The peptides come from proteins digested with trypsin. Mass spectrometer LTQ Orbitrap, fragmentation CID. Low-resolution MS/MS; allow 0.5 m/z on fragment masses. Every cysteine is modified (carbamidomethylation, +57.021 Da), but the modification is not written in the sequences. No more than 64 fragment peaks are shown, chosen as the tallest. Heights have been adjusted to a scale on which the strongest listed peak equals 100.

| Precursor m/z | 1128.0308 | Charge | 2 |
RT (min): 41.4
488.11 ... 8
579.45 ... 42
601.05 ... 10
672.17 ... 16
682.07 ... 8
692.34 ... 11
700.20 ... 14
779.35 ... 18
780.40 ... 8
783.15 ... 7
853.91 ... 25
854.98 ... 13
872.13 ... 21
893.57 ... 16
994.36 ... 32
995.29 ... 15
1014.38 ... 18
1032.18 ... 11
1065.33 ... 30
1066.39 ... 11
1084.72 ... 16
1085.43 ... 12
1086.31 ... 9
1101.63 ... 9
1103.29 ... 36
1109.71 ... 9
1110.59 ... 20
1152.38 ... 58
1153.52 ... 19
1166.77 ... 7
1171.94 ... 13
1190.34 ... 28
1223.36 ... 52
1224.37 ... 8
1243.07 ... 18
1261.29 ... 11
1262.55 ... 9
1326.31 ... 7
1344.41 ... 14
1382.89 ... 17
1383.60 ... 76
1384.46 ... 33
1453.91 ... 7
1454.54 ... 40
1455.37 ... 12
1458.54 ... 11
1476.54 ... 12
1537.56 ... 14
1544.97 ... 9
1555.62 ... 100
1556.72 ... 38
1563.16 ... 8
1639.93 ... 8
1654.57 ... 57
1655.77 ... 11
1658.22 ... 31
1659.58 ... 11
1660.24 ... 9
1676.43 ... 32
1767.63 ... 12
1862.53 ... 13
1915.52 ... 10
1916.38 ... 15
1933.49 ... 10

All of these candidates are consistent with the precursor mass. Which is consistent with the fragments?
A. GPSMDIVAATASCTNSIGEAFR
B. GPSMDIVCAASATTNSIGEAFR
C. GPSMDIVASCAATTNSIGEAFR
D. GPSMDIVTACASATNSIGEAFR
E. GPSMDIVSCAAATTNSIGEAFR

(D)
Matched b and y ions by option: 18 for A, 17 for B, 17 for C, 25 for D and 17 for E.

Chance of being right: 0.99
Fragment annotation: b5 488.11; y5 579.45; b6 601.05; a7 672.17; b7-H2O 682.07; y6 or y13 2+ 692.34; b7 700.20; y7 779.35; y7 iso1 780.40; b8-H2O 783.15; b9 872.13; y9 994.36; y9 iso1 995.29; b10-H2O 1014.38; b10 1032.18; y10 1065.33; y10 iso1 1066.39; b11-H2O 1085.43; b11-H2O iso1 1086.31; b11 1103.29; y11 1152.38; y11 iso1 1153.52; b12 1190.34; y12 1223.36; y12 iso1 1224.37; b13 1261.29; b14-H2O 1344.41; y13 1383.60; y13 iso1 1384.46; y14 1454.54; y14 iso1 1455.37; b15-H2O 1458.54; b15 1476.54; y15-H2O 1537.56; y15 1555.62; y15 iso1 1556.72; y16 1654.57; y16 iso1 1655.77; b17-NH3 1659.58; b17 1676.43; y17 1767.63; b19 1862.53; b20 1933.49